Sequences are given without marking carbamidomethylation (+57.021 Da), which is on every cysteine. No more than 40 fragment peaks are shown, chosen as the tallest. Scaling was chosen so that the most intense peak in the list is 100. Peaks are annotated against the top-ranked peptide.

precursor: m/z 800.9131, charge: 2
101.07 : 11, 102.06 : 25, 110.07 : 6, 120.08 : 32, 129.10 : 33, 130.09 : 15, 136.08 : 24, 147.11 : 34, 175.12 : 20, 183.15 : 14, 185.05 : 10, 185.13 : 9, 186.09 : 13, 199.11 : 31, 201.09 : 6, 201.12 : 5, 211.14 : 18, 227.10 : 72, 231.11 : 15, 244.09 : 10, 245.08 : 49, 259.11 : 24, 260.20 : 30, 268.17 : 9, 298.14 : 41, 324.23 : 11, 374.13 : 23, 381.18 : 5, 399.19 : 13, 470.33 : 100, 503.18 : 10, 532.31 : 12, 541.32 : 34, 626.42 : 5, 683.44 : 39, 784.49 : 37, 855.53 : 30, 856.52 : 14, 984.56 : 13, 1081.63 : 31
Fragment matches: [(147.11, "y1"), (260.20, "y2"), (470.33, "y4"), (626.42, "y6"), (683.44, "y7"), (784.49, "y8"), (855.53, "y9"), (1081.63, "y11"), (541.32, "y11++"), (129.10, "y1-H2O"), (130.09, "y1-NH3"), (532.31, "y11-H2O++"), (259.11, "b2-NH3"), (374.13, "b3-NH3"), (503.18, "b4-NH3"), (101.07, "a1"), (183.15, "internal PI-CO"), (199.11, "internal EP-CO"), (201.09, "internal EA"), (211.14, "internal PI"), (227.10, "internal EP"), (245.08, "internal DE"), (298.14, "internal PEA"), (324.23, "internal PIL"), (399.19, "internal PEAT"), (102.06, "E immonium"), (120.08, "F immonium")]
Proposed sequence: QFDEPEATGGVPILK - 99%
Mods: none | Theoretical neutral mass: 1599.8144 Da | Error: -1.7 ppm | Share of listed intensity explained: 84% | Bonds covered: 8 of 14 | Neutral mass: 1599.812 Da | Order not fixed by the main ion series: Q1-E4, P5-E6, G10-V11, P12-I13

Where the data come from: Sample organism: Homo sapiens. Recorded for this sample: run type: fraction series; material: post-mortem brain tissue; clinical group: dementia; fraction: ERLIC fraction 12. Frag. method: HCD.